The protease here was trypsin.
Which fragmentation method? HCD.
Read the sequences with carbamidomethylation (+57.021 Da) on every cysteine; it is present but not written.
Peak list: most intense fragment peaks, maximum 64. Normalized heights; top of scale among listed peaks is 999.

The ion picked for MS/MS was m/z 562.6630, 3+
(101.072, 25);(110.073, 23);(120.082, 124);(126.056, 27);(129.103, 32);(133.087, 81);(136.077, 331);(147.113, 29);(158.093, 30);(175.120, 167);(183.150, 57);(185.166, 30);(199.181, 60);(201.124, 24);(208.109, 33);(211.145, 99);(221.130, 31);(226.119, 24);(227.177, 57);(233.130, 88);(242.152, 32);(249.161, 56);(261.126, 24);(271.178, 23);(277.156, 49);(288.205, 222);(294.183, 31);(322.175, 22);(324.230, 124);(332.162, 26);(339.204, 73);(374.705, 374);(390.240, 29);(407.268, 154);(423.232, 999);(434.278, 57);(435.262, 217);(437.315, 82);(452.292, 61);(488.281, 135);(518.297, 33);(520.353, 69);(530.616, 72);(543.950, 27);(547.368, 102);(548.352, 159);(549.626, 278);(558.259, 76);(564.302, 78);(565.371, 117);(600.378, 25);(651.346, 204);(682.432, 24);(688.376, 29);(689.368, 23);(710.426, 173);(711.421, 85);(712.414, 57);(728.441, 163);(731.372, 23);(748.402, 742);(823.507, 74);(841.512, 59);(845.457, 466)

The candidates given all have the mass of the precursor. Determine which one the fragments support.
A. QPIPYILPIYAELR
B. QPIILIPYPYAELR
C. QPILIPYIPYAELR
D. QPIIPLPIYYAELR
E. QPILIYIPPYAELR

The answer is QPILIYIPPYAELR, option E.

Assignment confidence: 99%
What each peak is:
175.120	y1
288.205	y2
488.281	y4
651.346	y5
748.402	y6
374.705	y6(2+)
845.457	y7
423.232	y7(2+)
226.119	b2
339.204	b3
452.292	b4
565.371	b5
728.441	b6
841.512	b7
158.093	y1-NH3
271.178	y2-NH3
731.372	y6-NH3
208.109	b2-H2O
322.175	b3-NH3
434.278	b4-H2O
435.262	b4-NH3
547.368	b5-H2O
548.352	b5-NH3
710.426	b6-H2O
711.421	b6-NH3
823.507	b7-H2O
101.072	a1
183.150	internal PI-CO
199.181	internal IL-CO
211.145	internal PI
227.177	internal IL
233.130	internal PY-CO
249.161	internal IY-CO
261.126	internal PY
277.156	internal IY
324.230	internal PIL
332.162	internal PYA
390.240	internal LIY
437.315	internal PILI
558.259	internal PPYAE
600.378	internal PILIY
136.077	immonium Y